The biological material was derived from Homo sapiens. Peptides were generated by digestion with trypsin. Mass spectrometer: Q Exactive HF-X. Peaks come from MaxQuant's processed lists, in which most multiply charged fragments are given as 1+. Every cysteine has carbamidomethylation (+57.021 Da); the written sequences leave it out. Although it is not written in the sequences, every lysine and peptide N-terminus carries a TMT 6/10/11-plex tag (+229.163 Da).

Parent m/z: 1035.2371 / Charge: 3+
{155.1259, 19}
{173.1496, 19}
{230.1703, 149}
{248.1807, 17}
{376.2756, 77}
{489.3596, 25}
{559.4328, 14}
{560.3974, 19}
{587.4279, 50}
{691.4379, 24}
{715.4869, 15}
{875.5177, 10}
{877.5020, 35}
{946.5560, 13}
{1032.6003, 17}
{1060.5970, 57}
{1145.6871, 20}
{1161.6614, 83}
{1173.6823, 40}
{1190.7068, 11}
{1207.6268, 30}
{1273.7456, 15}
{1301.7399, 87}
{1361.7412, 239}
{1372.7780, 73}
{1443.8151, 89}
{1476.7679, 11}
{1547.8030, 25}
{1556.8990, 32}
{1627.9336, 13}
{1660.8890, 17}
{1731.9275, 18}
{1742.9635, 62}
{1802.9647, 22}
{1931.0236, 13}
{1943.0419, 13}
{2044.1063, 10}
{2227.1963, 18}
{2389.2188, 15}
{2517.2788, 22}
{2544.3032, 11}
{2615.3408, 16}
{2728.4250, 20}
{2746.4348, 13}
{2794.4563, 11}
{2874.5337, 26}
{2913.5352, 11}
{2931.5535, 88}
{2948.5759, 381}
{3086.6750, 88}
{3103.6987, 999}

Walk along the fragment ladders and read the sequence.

The neutral mass of the precursor (m/z 1035.2371, 3+) is 3102.689 Da.

y ions, from the C-terminus, starting at water plus a proton (19.018):
y1 376.2756: +357.2578 = K(+229.16)
y2 489.3596: +113.0840 = L/I
y3 560.3974: +71.0378 = A
y4 691.4379: +131.0405 = M
y? 877.5020: +186.0641 = a gap consistent with W, or A + D, or E + G
y? 1161.6614: +284.1594 = a gap consistent with Q + R
y? 1361.7412: +200.0798 = a gap consistent with A + E
y? 1476.7679: +115.0267 = D
y? 1547.8030: +71.0351 = A
y? 1660.8890: +113.0860 = L/I
y? 1731.9275: +71.0385 = A
y? 1802.9647: +71.0372 = A
y? 1931.0236: +128.0589 = Q
y? 2044.1063: +113.0827 = L/I
y? 2389.2188: +345.1125 = residues left unassigned
y? 2517.2788: +128.0600 = Q
Delta (MH+ - last y): 586.42 = K(+229.16) with the terminal +229.16

b series, read from the N-terminus, starting from a proton (1.007):
b1 587.4279: +586.4206 = K(+229.16) with the terminal +229.16
b2 715.4869: +128.0590 = Q
b3 875.5177: +160.0308 = C(+57.02)
b4 946.5560: +71.0383 = A
b5 1060.5970: +114.0410 = N
b6 1173.6823: +113.0853 = L/I
b7 1301.7399: +128.0576 = Q
b8 1372.7780: +71.0381 = A
b9 1443.8151: +71.0371 = A
b10 1556.8990: +113.0839 = L/I
b11 1627.9336: +71.0346 = A
b12 1742.9635: +115.0299 = D
b14 1943.0419: +200.0784 = a gap consistent with A + E
b16 2227.1963: +284.1544 = a gap consistent with Q + R
b? 2544.3032: +317.1069 = a gap consistent with M + W
b? 2615.3408: +71.0376 = A
b? 2728.4250: +113.0842 = L/I
MH+ - H2O - last b ion: 357.26 = K(+229.16)

Sequence with mass gaps: KQCANLQAALAD[200.0784 Da][284.1544 Da][186.0641 Da]MALK. Each L may be isoleucine.

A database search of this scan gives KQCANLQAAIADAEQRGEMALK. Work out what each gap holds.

The gap of 200.0784 is AE, calculated 200.080.
The gap of 284.1544 is QR, calculated 284.160.
The gap of 186.0641 is GE, calculated 186.064.
Peptide mass: 3102.689 Da (calculated).

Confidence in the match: 99%
Fragment assignments: 230.1703 -> cleaved tag; 376.2756 -> y1; 489.3596 -> y2; 559.4328 -> a1; 560.3974 -> y3; 587.4279 -> b1; 691.4379 -> y4; 715.4869 -> b2; 875.5177 -> b3; 877.5020 -> y6; 946.5560 -> b4; 1032.6003 -> a5; 1060.5970 -> b5; 1145.6871 -> a6; 1161.6614 -> y8; 1173.6823 -> b6; 1273.7456 -> a7; 1301.7399 -> b7; 1361.7412 -> y10; 1372.7780 -> b8; 1443.8151 -> b9; 1476.7679 -> y11; 1547.8030 -> y12; 1556.8990 -> b10; 1627.9336 -> b11; 1660.8890 -> y13; 1731.9275 -> y14; 1742.9635 -> b12; 1802.9647 -> y15; 1931.0236 -> y16; 1943.0419 -> b14; 2044.1063 -> y17; 2227.1963 -> b16; 2389.2188 -> y20; 2517.2788 -> y21; 2544.3032 -> b19; 2615.3408 -> b20; 2728.4250 -> b21; 3103.6987 -> precursor